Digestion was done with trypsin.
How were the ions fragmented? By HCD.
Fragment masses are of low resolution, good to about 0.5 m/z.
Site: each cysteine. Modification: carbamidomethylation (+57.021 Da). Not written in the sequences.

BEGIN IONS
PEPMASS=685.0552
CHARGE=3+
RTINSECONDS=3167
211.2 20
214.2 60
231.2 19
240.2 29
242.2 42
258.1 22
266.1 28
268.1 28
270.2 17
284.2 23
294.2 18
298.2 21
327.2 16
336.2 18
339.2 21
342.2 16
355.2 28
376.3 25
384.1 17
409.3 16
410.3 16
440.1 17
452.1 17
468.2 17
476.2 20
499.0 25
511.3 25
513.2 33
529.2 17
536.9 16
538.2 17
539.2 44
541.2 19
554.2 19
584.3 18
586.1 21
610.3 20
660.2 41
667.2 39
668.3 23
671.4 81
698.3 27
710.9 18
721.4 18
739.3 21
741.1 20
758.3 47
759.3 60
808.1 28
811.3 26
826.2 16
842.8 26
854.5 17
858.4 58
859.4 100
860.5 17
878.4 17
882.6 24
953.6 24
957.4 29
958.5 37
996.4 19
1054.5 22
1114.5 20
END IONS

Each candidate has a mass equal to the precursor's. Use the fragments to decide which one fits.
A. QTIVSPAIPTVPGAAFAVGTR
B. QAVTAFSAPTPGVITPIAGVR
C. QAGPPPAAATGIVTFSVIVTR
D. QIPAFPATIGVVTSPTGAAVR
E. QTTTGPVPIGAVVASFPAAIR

D, peptide QIPAFPATIGVVTSPTGAAVR. Matches (b and y ions) = 2 for A, 3 for B, 2 for C, 13 for D and 2 for E.

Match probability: 0.99
Labelled peaks:
  214.2 a2
  242.2 b2
  327.2 y3-H2O
  336.2 y7 2+
  339.2 b3
  499.0 b10 2+
  539.2 b11-H2O 2+ or b5-H2O
  671.4 y7
  758.3 y8
  858.4 y18 2+
  859.4 y9
  860.5 y9 13C
  958.5 y10
  1114.5 y12